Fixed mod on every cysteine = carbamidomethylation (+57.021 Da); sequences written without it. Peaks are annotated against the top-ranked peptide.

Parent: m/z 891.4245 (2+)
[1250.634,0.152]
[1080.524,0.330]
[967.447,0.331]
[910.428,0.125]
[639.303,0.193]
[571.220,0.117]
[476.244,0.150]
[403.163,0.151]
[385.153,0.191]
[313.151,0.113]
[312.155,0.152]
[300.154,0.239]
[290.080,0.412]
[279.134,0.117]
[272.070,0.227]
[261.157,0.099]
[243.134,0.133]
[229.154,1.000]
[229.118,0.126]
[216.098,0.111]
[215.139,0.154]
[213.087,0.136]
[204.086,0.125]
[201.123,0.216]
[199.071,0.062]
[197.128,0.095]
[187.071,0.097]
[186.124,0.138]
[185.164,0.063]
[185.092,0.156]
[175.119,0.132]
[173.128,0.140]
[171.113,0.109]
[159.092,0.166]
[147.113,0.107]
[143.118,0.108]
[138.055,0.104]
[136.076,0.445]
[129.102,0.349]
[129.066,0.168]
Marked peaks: [(129.102, "y1-H2O"), (136.076, "imm Y"), (143.118, "int GI-CO"), (147.113, "y1"), (171.113, "int GI"), (187.071, "int EG"), (215.139, "int IE-CO"), (216.098, "int SQ"), (243.134, "int IE"), (261.157, "y2"), (272.070, "b2-H2O"), (290.080, "b2"), (300.154, "int IEG"), (385.153, "b3-H2O"), (403.163, "b3"), (476.244, "y4"), (571.220, "b5-H2O"), (639.303, "y5"), (910.428, "y8"), (967.447, "y9"), (1080.524, "y10"), (1250.634, "y12")]
Call: ECIEGIIGGVDYSQNK (0.99)
Modifications: only the fixed ones; Monoisotopic mass: 1780.8302 Da; Precursor mass error: +2.4 ppm; Bond coverage: 10 of 15; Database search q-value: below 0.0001; Protein's organism: Danio rerio; Order not fixed by the main ion series: E1-C2, G5-I6, G9-D11, S13-Q14

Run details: This one is from Danio rerio. Sample conditions: material: whole larvae; time: 6 days post fertilization. Proteins were digested with trypsin. MS used: Q Exactive.